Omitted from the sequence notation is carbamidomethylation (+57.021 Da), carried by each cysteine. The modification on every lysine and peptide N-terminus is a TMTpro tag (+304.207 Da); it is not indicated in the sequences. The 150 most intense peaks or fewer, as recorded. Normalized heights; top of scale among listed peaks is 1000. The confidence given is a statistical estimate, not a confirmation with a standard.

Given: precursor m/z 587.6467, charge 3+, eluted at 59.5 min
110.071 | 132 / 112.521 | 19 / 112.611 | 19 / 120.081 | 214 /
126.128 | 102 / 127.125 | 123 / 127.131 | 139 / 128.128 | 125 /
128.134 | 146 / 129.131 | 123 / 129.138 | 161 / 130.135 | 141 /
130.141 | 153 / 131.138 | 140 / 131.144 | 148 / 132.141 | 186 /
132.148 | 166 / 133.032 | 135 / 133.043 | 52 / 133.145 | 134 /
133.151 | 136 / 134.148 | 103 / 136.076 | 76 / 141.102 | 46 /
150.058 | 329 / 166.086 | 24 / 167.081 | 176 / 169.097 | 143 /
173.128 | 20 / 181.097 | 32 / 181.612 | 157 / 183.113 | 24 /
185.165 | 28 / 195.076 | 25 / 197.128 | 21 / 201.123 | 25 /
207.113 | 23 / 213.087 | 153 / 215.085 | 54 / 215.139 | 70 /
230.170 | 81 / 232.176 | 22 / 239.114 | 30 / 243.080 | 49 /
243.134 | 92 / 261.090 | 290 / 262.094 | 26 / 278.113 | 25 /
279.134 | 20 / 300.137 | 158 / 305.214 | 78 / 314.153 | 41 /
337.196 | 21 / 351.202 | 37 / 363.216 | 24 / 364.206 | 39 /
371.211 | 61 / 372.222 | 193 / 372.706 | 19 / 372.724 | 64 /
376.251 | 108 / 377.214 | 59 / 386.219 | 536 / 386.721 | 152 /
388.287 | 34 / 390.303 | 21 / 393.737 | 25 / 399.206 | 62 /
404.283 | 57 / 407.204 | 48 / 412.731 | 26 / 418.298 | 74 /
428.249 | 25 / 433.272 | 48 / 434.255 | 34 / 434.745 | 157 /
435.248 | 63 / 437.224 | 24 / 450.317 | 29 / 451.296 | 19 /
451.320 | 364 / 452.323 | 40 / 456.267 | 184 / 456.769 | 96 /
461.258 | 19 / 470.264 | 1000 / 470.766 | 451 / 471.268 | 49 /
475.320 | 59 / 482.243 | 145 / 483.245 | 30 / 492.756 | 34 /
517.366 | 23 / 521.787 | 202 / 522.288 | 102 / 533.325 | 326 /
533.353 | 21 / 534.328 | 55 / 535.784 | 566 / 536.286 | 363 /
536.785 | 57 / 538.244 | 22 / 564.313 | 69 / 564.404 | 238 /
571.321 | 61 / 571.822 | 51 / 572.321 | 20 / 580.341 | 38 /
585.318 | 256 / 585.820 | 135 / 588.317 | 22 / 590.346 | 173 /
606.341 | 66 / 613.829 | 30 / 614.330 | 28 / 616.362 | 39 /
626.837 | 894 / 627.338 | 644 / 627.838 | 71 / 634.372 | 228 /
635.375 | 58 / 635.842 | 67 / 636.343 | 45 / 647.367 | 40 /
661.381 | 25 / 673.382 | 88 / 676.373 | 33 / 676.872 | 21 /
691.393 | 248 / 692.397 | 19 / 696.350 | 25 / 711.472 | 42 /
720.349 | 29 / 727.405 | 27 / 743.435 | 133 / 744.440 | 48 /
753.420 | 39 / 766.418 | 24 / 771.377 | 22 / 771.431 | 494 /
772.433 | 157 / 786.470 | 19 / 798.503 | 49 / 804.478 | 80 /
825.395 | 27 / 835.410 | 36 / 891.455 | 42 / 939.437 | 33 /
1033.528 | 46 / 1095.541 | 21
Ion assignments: 150.058: y1 +M, 418.298: b1 +L, 533.325: b2 +D, 634.372: b3 +T, 771.431: b4 +H, 386.219: b4++, 434.745: b5++ +P, 470.264: b6++ +A, 535.784: b7++ +M, 585.318: b8++ +V, 635.842: b9++ +T, 261.090: y2-H2O, 616.362: b3-H2O, 753.420: b4-H2O, 377.214: b4-H2O++, 461.258: b6-H2O++, 626.837: b9-H2O++, 676.373: b10-H2O++, 390.303: a1, 743.435: a4, 141.102: int PA-CO, 169.097: int PA, 173.128: int VT-CO, 183.113: int VT-H2O, 201.123: int VT, 215.139: int LE-CO, 239.114: int TH, 243.134: int LE, 300.137: int PAM, 399.206: int PAMV, 407.204: int THPA, 110.071: imm. H, 305.214: intact tag, 126.128: tag reporter, 127.125: tag reporter, 127.131: tag reporter, 128.128: tag reporter, 128.134: tag reporter, 129.131: tag reporter, 129.138: tag reporter, 130.135: tag reporter, 130.141: tag reporter, 131.138: tag reporter, 131.144: tag reporter, 132.141: tag reporter, 132.148: tag reporter, 133.145: tag reporter, 133.151: tag reporter, 134.148: tag reporter, 262.094: y2-H2O iso1, 386.721: b4++ iso1, 435.248: b5++ iso1, 470.766: b6++ iso1, 471.268: b6++ iso2, 534.328: b2 iso1, 536.286: b7++ iso1, 536.785: b7++ iso2, 585.820: b8++ iso1, 627.338: b9-H2O++ iso1, 627.838: b9-H2O++ iso2, 635.375: b3 iso1, 636.343: b9++ iso1, 676.872: b10-H2O++ iso1, 744.440: a4 iso1, 772.433: b4 iso1
ID: LDTHPAMVTVLEM (confidence 0.99)
Formula: C71[13C]7H130N16[15N]2O23S2; Share of listed intensity explained: 67%; Bonds covered: 10 of 12; Protein match: Heat shock protein 75 kDa, mitochondrial (TRAP1, Q12931); Species: Homo sapiens; Observed mass: 1759.918 Da; Termini: one end was not made by the enzyme; Residues the ladder does not order: V10-E12

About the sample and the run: Derived from Homo sapiens. Conditions of this sample: material: Merkel cell carcinoma cells. Digestion: trypsin. Fragment spectra were generated by HCD and measured on Orbitrap Eclipse.